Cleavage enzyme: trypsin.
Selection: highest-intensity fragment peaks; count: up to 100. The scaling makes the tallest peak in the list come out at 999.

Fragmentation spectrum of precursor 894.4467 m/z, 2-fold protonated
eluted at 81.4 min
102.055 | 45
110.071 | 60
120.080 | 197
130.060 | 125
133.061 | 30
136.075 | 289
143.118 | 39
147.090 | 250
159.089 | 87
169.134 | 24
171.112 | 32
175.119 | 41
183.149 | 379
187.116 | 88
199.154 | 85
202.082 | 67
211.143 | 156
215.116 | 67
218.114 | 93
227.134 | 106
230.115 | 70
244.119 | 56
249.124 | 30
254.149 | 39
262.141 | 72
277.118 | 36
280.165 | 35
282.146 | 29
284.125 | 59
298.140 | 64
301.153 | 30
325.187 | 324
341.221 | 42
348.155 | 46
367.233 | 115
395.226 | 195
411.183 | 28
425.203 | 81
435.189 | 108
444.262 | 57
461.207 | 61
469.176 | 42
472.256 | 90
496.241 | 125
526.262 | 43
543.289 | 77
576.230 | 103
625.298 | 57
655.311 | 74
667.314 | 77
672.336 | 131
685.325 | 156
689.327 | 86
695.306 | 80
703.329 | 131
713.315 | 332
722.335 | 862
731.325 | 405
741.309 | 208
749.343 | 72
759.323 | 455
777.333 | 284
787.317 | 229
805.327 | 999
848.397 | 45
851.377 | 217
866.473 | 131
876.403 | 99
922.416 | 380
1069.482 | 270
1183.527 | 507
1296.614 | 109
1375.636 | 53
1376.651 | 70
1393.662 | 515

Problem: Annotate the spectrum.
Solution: 262.141 is y2 | 425.203 is y3 | 496.241 is y4 | 722.335 is y6 | 851.377 is y7 | 922.416 is y8 | 1069.482 is y9 | 1183.527 is y10 | 1296.614 is y11 | 1393.662 is y12 | 282.146 is b3 | 395.226 is b4 | 866.473 is b8 | 254.149 is a3 | 367.233 is a4 | 298.140 is int AEP | 325.187 is int PLN | 348.155 is int FAE | 472.256 is int PLNF | 543.289 is int PLNFA | 576.230 is int PEAYD | 672.336 is int PLNFAE | 102.055 is immonium E | 120.080 is immonium F | 136.075 is immonium Y

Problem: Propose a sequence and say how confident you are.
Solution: [Gln->pyro-Glu]-QGLLPLNFAEPEAYDK, firm, 99%

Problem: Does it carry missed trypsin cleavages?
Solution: No site was missed.